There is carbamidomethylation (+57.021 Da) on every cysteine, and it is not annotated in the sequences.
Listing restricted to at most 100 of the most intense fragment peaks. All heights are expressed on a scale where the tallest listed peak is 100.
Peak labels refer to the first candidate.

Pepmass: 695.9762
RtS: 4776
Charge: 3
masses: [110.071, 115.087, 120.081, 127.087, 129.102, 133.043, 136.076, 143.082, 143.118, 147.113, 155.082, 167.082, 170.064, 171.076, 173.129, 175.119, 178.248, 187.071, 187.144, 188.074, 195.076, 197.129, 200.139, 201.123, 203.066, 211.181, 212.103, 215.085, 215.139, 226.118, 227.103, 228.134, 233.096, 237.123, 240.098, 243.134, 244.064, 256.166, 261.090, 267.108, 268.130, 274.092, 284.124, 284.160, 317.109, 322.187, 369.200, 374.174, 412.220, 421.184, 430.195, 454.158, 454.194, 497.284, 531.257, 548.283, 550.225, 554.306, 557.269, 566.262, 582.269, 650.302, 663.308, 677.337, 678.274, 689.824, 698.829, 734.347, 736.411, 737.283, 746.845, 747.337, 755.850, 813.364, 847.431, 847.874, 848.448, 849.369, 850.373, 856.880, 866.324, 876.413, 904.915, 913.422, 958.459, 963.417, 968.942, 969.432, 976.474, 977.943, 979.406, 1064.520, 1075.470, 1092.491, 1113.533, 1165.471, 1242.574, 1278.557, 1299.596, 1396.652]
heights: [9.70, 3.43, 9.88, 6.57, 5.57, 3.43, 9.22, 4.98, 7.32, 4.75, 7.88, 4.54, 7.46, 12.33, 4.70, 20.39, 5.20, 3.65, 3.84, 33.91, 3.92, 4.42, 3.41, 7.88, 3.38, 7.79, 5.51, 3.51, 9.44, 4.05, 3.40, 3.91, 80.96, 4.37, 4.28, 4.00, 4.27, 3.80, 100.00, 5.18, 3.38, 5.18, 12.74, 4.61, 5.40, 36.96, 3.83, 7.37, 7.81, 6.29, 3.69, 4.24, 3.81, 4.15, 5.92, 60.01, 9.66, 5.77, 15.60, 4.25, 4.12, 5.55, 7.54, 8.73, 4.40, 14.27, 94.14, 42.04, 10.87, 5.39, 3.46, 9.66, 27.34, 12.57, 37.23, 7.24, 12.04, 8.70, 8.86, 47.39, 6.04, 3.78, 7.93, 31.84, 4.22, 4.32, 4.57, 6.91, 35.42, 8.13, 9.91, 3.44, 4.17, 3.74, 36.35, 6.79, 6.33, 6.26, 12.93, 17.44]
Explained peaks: y1 +R at 175.119, y2 +F at 322.187, y3(2+) +E at 226.118, y4 +P at 548.283, y6 +GE at 734.347, y7 +L at 847.431, y8 +E at 976.474, y9 +H at 1113.533, y9(2+) at 557.269, y10 +E at 1242.574, y11 +G at 1299.596, y11(2+) at 650.302, y12 +P at 1396.652, y12(2+) at 698.829, y13(2+) +N at 755.850, y14(2+) +D at 813.364, y15(2+) +S at 856.880, y16(2+) +I at 913.422, y17(2+) +E at 977.943, b2 +ME at 261.090, b3 +I at 374.174, y4-NH3 at 531.257, y8-H2O at 958.459, y12-H2O(2+) at 689.824, y13-H2O(2+) at 746.845, y13-NH3(2+) at 747.337, y15-H2O(2+) at 847.874, y16-NH3(2+) at 904.915, y17-H2O(2+) at 968.942, y17-NH3(2+) at 969.432, a2 at 233.096, int. PG-CO at 127.087, int. PG at 155.082, int. IS-CO at 173.129, int. GE at 187.071, int. IS at 201.123, int. SD at 203.066, int. NP at 212.103, int. EI-CO at 215.139, int. EP at 227.103, int. EI at 243.134, int. EH at 267.108, int. PGE at 284.124, int. SDN at 317.109, int. PGEH at 421.184, int. ISDN at 430.195, int. PGEHE at 550.225, int. PGEHEL at 663.308, Imm-H at 110.071, Imm-F at 120.081
Possible peptides:
#1 MEISDNPGEHELGEPEFR (0.99)
PTMs: none
Theoretical neutral mass: 2084.9109 Da
Error: -2.0 ppm
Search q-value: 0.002
From protein: Adipocyte enhancer-binding protein 1 (AEBP1, Q8IUX7)
Position in protein: 602-619
Organism: Homo sapiens
Termini: one end was not made by the enzyme
Residues whose order the peaks leave open: G13-E14

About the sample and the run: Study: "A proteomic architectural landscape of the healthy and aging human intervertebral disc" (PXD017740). The sample derives from Homo sapiens. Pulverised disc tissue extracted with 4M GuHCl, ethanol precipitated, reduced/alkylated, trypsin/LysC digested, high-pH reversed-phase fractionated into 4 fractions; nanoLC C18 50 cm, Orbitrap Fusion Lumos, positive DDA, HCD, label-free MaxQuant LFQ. Sample details: material: intervertebral disc; extract: 4M guanidine hydrochloride extract, tryptic peptides; fraction: high pH reversed-phase fraction 2. The digestion used trypsin. Recorded with HCD fragmentation (instrument: Orbitrap Fusion Lumos).